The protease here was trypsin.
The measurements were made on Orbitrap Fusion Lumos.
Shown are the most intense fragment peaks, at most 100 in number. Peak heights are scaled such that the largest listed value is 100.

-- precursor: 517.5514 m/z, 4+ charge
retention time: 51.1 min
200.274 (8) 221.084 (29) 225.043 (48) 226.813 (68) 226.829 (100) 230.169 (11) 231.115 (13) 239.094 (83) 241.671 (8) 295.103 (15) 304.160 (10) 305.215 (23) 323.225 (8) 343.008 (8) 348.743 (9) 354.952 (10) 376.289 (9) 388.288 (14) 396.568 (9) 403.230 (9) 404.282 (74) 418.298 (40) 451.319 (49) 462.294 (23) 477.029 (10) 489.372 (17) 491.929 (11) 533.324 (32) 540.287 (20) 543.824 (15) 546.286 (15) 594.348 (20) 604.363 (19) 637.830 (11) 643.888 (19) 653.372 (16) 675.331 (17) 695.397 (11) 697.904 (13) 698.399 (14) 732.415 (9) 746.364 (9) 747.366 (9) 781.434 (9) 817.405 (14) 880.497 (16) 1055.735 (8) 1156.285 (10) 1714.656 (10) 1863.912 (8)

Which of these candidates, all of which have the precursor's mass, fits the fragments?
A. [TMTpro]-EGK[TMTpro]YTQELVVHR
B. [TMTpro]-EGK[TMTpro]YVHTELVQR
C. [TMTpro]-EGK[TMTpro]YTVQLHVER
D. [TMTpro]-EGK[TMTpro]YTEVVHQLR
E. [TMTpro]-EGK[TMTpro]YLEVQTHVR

C fits best. The b and y ion matches total 4 for A, 2 for B, 10 for C, 4 for D and 2 for E.

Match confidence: very high
Ions assigned:
- 305.215: intact tag
- 462.294: b3²⁺
- 594.348: b5²⁺
- 540.287: y4
- 643.888: b6²⁺
- 880.497: y7
- 653.372: y5
- 543.824: b4²⁺
- 304.160: y2
- 403.230: y3
- 781.434: y6